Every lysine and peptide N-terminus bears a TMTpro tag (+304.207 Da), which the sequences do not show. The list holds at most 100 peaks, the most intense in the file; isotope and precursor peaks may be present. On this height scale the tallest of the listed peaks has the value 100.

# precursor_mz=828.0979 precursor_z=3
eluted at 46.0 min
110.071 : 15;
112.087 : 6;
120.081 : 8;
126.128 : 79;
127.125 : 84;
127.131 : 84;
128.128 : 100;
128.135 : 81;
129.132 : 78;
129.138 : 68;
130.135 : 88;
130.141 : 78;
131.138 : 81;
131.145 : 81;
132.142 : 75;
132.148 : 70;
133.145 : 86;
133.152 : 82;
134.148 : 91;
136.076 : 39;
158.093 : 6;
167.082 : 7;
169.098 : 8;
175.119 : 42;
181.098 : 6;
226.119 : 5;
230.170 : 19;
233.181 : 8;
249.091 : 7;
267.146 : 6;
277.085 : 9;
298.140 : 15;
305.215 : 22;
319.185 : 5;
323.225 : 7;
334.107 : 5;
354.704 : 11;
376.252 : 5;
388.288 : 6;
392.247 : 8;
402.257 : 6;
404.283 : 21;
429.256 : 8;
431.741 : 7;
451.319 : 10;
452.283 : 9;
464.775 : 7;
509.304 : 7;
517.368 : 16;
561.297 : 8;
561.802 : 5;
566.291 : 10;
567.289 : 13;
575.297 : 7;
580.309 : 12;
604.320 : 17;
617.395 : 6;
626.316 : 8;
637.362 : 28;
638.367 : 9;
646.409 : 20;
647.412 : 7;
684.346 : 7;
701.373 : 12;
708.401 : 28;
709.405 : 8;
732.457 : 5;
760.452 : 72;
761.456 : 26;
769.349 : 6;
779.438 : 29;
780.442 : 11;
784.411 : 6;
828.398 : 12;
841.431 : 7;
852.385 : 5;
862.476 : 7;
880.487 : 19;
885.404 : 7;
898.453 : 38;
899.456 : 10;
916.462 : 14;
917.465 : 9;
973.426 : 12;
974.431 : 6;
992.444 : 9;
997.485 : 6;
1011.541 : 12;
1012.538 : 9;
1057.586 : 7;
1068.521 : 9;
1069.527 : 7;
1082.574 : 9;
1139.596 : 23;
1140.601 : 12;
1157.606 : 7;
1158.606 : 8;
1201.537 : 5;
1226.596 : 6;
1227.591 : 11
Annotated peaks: 175.119 -> y1, 626.316 -> y5, 997.485 -> y8, 1068.521 -> y9, 1226.596 -> y11, 404.283 -> b1, 517.368 -> b2, 646.409 -> b3, 760.452 -> b4, 1057.586 -> b7, 158.093 -> y1-NH3, 769.349 -> y14-NH3(2+), 732.457 -> a4, 298.140 -> int PAE, 110.071 -> immonium H, 112.087 -> immonium R-NH3, 305.215 -> whole tag, 126.128 -> reporter, 127.125 -> reporter, 127.131 -> reporter, 128.128 -> reporter, 128.135 -> reporter, 129.132 -> reporter, 129.138 -> reporter, 130.135 -> reporter, 130.141 -> reporter, 131.138 -> reporter, 131.145 -> reporter, 132.142 -> reporter, 132.148 -> reporter, 133.145 -> reporter, 133.152 -> reporter, 134.148 -> reporter, 647.412 -> b3 iso1, 761.456 -> b4 iso1, 1069.527 -> y9 iso1
Putative IDs:
1. VIENPAEAQSAALEEGHAWR | secure
Mods: only the fixed ones
Chemical formula: C102[13C]7H169N29[15N]2O35
Calculated monoisotopic mass: 2481.2573 Da
Precursor mass error: +5.9 ppm
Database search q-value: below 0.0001
Precursor neutral mass: 2481.272 Da

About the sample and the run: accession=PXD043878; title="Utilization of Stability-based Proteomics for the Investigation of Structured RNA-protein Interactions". The sample was sourced from Homo sapiens. Experimental condition: strain: LNCaP; material: nuclear lysate. enzyme=trypsin. Spectra were recorded on Orbitrap Exploris 480 using HCD fragmentation.